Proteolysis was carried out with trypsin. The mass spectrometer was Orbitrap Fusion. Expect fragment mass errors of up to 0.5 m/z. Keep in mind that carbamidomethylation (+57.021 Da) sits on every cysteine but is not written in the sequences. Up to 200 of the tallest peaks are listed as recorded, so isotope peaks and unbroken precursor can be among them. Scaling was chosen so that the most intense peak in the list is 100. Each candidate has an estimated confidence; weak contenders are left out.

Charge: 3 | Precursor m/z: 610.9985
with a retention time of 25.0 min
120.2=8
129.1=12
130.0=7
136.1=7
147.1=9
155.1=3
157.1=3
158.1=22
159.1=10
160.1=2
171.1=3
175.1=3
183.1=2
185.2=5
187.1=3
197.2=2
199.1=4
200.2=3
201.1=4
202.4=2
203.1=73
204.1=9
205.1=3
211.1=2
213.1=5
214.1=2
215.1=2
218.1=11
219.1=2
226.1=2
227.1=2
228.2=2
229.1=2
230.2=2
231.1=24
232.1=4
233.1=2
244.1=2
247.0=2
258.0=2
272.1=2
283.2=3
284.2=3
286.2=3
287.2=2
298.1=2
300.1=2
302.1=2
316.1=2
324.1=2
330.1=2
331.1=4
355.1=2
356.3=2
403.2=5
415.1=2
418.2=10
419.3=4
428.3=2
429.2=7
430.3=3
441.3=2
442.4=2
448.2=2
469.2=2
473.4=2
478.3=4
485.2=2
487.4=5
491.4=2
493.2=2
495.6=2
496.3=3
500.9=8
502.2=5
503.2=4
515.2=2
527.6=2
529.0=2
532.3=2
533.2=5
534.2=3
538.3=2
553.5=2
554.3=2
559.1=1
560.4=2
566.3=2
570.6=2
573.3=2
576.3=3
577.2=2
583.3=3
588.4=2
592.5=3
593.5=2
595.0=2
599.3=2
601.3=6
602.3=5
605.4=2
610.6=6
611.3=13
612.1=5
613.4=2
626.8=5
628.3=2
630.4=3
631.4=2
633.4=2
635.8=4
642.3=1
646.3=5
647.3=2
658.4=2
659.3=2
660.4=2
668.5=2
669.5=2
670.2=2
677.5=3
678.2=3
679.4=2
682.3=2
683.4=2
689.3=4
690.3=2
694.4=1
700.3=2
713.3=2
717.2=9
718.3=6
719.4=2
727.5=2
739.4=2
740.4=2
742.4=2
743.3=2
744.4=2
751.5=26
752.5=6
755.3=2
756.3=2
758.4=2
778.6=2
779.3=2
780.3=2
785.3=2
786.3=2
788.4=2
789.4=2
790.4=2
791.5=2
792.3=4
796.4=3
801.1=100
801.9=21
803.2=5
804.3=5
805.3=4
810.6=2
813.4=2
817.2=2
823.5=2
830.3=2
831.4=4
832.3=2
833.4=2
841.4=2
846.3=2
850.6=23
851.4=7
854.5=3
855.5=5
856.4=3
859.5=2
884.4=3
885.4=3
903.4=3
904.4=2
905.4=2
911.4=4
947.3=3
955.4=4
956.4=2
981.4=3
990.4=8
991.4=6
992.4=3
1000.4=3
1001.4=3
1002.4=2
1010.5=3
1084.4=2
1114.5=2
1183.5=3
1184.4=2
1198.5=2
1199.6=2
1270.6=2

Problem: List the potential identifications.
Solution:
  MVVFRPTPGEALDSLAK (confidence 0.99)

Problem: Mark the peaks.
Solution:
801.1 y15++
203.1 a2
751.5 y14++
231.1 b2
850.6 y16++
129.1 y1-H2O
218.1 y2
418.2 y4
147.1 y1
717.2 y7
120.2 imm. F
646.3 y6
533.2 y5
831.4 b7
331.1 y3
903.4 y9
846.3 y8
832.3 b7 isotope
647.3 y6 isotope
1198.5 y12
330.1 b3
904.4 y9 isotope
1199.6 y12 isotope

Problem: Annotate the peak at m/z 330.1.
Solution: mz=330.1; ion=b3; description=the first 3 residues (MVV), charge 1+

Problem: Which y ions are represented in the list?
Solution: y1, y2, y3, y4, y5, y6, y7, y8, y9, y12, y14, y15 and y16.